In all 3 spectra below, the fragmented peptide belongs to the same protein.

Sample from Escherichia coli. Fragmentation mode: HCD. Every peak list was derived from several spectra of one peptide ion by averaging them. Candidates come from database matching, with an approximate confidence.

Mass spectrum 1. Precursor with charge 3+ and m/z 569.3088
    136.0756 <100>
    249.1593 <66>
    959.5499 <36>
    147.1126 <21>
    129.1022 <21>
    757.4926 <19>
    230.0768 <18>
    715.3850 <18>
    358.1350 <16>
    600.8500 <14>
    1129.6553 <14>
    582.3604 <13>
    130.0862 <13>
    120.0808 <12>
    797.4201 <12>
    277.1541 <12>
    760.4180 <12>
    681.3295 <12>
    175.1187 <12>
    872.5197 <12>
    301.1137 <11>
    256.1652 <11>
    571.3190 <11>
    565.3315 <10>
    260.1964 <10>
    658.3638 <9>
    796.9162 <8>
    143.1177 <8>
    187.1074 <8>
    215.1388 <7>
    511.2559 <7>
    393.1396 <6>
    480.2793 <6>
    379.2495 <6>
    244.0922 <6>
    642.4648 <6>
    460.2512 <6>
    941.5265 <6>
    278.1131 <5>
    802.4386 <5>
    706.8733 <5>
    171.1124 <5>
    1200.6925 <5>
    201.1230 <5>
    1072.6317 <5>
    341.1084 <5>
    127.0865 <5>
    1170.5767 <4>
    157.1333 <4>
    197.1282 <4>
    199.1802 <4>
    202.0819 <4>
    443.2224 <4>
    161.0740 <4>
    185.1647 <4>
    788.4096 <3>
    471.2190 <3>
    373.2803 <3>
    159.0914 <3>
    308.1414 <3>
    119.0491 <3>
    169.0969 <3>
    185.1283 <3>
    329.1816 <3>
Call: LYNDAGISN(deam)DRILIK
Confidence: high
Assignments:
y1 147.11
y2 260.20
y3 373.28
y5 642.46
y6 757.49
y6(2+) 379.25
y7 872.52
y8 959.55
y8(2+) 480.28
y9 1072.63
y10 1129.66
y10(2+) 565.33
y11 1200.69
y11(2+) 600.85
y12(2+) 658.36
y13(2+) 715.39
y14(2+) 796.92
b2 277.15
y1-18 129.10
y1-17 130.09
y13-17(2+) 706.87
y14-17(2+) 788.41
a2 249.16
int(GI-28) 143.12
int(GI) 171.11
int(IS) 201.12
int(ND-28) 202.08
int(ND) 230.08
int(DAG) 244.09
int(YN) 278.11
int(NDA) 301.11
int(AGIS) 329.18
int(NDAG) 358.14
int(YND) 393.14
imm. Y 136.08
y14(2+) 13C 797.42

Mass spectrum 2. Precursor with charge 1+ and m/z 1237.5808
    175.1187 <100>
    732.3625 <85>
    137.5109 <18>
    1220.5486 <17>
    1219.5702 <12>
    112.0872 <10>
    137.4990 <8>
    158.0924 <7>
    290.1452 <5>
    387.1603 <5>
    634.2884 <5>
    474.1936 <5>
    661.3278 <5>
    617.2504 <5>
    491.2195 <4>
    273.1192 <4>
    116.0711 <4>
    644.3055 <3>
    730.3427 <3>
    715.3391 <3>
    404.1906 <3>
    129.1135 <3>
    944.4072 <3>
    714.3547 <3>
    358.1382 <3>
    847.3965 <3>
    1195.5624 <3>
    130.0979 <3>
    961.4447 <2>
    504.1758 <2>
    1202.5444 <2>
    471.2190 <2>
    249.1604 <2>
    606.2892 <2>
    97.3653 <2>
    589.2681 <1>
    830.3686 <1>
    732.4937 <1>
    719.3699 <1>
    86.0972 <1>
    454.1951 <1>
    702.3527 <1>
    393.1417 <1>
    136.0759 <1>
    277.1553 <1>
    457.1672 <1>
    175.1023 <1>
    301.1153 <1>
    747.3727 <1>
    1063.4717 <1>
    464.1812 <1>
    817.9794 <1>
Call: LYNDAGISNDR
Confidence: high
Assignments:
y1 175.12
y2 290.15
y3 404.19
y4 491.22
y6 661.33
y7 732.36
y8 847.40
y9 961.44
b2 277.16
b6 634.29
b7 747.37
b10 1063.47
y6-17 644.31
y7-18 714.35
y7-17 715.34
y8-17 830.37
y9-17 944.41
b6-17 617.25
b7-17 730.34
a2 249.16
a6 606.29
a7 719.37
precursor-18 1219.57
precursor-17 1220.55
int(NDA) 301.12
int(NDAG) 358.14
int(YND) 393.14
int(YNDA) 464.18
imm. L/I 86.10
imm. R-17 112.09
imm. R 129.11
imm. Y 136.08

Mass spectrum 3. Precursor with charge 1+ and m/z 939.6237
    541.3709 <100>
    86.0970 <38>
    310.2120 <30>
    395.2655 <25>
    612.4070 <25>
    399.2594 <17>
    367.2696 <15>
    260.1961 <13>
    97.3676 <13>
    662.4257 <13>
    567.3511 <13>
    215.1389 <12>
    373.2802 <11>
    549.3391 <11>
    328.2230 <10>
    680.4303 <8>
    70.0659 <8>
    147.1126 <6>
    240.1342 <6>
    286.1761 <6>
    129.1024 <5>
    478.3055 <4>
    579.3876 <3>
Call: LTIAPALLK
Confidence: high
Assignments:
y1 147.11
y2 260.20
y3 373.28
y5 541.37
y6 612.41
b2 215.14
b3 328.22
b4 399.26
b6 567.35
b7 680.43
y1-18 129.10
b5-18 478.31
b6-18 549.34
b7-18 662.43
int(APA) 240.13
int(TIA) 286.18
int(PALL) 395.27
imm. P 70.07
imm. L/I 86.10

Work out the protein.
Transaldolase B (talB, P0A870).

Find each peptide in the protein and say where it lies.
LYNDAGISNDR (118-128), LYNDAGISNDRILIK (118-132), LTIAPALLK (242-250).

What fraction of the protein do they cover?
24 of 317 amino acid residues (8%).